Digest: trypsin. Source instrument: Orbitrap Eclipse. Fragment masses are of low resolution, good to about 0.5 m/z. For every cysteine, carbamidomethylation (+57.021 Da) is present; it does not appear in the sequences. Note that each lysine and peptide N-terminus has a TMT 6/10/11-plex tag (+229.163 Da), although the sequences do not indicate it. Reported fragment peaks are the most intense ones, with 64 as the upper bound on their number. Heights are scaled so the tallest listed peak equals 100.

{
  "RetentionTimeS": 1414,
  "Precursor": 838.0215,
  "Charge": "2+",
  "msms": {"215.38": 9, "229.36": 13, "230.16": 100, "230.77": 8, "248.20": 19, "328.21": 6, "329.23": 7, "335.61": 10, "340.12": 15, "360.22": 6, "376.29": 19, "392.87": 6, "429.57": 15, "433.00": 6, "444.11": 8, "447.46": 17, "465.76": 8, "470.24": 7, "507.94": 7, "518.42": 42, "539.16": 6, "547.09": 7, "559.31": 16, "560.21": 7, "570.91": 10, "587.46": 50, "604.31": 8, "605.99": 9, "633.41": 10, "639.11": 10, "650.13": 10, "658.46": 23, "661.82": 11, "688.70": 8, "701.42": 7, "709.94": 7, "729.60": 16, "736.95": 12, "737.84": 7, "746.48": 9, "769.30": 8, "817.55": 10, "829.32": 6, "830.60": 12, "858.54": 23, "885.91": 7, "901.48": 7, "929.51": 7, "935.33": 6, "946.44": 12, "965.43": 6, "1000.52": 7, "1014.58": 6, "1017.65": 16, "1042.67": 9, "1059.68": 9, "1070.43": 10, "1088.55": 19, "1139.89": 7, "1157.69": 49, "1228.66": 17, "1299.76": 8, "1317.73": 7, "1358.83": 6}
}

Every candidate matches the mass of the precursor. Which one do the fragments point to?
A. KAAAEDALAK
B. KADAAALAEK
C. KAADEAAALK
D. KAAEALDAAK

D: KAAEALDAAK. Matching b and y ions: 15 for A, 7 for B, 10 for C and 20 for D.

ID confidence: 99%
Assigned peaks: y1 at 376.29, y2 at 447.46, y3 at 518.42, a1 at 559.31, b1 at 587.46, y4 at 633.41, b2 at 658.46, a3 at 701.42, b3 at 729.60, y5 at 746.48, y6 at 817.55, a4 at 830.60, b4 at 858.54, y7 at 946.44, y8-NH3 at 1000.52, a6 at 1014.58, y8 at 1017.65, b6 at 1042.67, y9 at 1088.55, b7-H2O at 1139.89, b7 at 1157.69, b8 at 1228.66, b9 at 1299.76